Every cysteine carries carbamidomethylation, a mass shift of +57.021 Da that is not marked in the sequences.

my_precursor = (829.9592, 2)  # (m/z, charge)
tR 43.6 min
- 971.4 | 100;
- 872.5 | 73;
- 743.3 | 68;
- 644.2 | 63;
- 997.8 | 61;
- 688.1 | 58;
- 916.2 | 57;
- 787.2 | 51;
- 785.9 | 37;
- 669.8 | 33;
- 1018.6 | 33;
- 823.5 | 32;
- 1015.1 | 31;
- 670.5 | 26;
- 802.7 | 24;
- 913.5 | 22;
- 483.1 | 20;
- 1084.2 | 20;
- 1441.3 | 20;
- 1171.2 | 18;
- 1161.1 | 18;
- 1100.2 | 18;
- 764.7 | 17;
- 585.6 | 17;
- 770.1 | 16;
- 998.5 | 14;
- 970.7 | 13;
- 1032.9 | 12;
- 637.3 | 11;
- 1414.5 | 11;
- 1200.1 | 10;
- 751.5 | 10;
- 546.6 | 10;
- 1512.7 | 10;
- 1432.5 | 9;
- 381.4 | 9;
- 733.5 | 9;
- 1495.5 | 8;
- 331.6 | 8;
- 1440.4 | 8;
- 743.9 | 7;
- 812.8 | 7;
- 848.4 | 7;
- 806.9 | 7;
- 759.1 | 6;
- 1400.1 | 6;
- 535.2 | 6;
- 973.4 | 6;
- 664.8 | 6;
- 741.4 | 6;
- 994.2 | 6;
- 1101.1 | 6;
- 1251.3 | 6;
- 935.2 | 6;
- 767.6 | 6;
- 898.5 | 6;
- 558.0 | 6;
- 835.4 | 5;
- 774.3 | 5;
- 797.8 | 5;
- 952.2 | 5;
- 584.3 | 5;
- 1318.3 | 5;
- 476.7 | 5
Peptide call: ILNFSIVEVPEEAAK
Match probability: 0.99
Alternative assignments: nothing close
Mods: none
Mass error: +6.7 ppm
Intensity explained: 48%
Bonds covered: 10 of 14
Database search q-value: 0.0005
From protein: GntR family transcriptional regulator (C8U37_1196, A0A2T5IDS7)
Precursor neutral mass: 1657.904 Da
Assignments: 644.2 = y(6) | 743.3 = y(7) +V | 872.5 = y(8) +E | 971.4 = y(9) +V | 1084.2 = y(10) +I | 1171.2 = y(11) +S | 1318.3 = y(12) +F | 1432.5 = y(13) +N | 688.1 = b(6) | 787.2 = b(7) +V | 916.2 = b(8) +E | 1441.3 = b(13) | 1512.7 = b(14) +A | 1414.5 = y(13)-18 | 558.0 = b(5)-17 | 770.1 = b(7)-17 | 1495.5 = b(14)-17

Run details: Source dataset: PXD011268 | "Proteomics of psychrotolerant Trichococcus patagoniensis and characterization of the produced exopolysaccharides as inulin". This sample is of Trichococcus patagoniensis origin. Sample conditions: strain: DSM 18806T; material: cells; treatment: growth at 30 °C; extract: French press lysate, in-gel tryptic digest; fraction: gel slice c. Cleaved with trypsin. The spectra come from LTQ Orbitrap, and fragmentation was by CID. Fragment tolerance: 0.5 m/z.